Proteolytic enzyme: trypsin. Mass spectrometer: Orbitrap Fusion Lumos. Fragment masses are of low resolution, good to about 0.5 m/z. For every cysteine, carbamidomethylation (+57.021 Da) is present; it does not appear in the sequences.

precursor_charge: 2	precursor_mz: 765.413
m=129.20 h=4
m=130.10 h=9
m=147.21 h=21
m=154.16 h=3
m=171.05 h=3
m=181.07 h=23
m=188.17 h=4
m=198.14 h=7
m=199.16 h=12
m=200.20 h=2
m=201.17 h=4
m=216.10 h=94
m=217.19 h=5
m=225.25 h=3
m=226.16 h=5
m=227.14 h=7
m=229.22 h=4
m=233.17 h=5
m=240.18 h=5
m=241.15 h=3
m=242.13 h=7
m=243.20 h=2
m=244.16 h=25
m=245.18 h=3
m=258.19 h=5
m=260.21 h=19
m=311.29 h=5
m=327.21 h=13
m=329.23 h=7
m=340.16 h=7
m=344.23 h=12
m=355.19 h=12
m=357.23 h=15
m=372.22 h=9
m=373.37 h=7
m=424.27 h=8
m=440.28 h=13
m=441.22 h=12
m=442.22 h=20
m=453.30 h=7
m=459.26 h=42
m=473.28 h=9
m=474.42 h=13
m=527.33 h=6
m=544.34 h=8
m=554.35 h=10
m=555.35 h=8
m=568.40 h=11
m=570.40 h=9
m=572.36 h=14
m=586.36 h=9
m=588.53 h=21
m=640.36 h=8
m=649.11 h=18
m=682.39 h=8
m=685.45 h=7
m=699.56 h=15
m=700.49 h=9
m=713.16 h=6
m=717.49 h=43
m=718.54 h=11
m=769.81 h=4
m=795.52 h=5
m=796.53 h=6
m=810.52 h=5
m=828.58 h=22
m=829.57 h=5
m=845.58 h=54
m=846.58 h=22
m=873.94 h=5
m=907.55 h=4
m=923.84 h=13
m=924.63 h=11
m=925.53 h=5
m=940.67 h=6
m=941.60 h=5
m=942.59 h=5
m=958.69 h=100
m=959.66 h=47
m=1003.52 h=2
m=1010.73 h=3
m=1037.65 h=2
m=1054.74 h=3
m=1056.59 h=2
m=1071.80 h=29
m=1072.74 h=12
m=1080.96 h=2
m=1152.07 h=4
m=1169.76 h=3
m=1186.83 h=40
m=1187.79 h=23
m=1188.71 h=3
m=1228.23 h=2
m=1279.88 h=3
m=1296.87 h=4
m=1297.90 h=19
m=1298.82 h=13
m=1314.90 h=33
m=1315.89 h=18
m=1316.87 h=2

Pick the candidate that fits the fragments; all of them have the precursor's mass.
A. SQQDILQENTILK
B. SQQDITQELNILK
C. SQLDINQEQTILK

A, sequence SQQDILQENTILK.

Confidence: confident
Labelled peaks:
- 147.21: y1
- 260.21: y2
- 373.37: y3
- 474.42: y4
- 588.53: y5
- 717.49: y6
- 845.58: y7
- 958.69: y8
- 1071.80: y9
- 1186.83: y10
- 1314.90: y11
- 216.10: b2
- 344.23: b3
- 459.26: b4
- 572.36: b5
- 685.45: b6
- 942.59: b8
- 1056.59: b9
- 129.20: y1-H2O
- 130.10: y1-NH3
- 570.40: y5-H2O
- 699.56: y6-H2O
- 828.58: y7-NH3
- 940.67: y8-H2O
- 1054.74: y9-NH3
- 1169.76: y10-NH3
- 1296.87: y11-H2O
- 649.11: y11-H2O(2+)
- 198.14: b2-H2O
- 199.16: b2-NH3
- 327.21: b3-NH3
- 442.22: b4-NH3
- 554.35: b5-H2O
- 795.52: b7-H2O
- 796.53: b7-NH3
- 188.17: a2
- 544.34: a5
- 718.54: y6 iso1
- 829.57: y7-NH3 iso1
- 846.58: y7 iso1
- 959.66: y8 iso1
- 1072.74: y9 iso1
- 1187.79: y10 iso1
- 1315.89: y11 iso1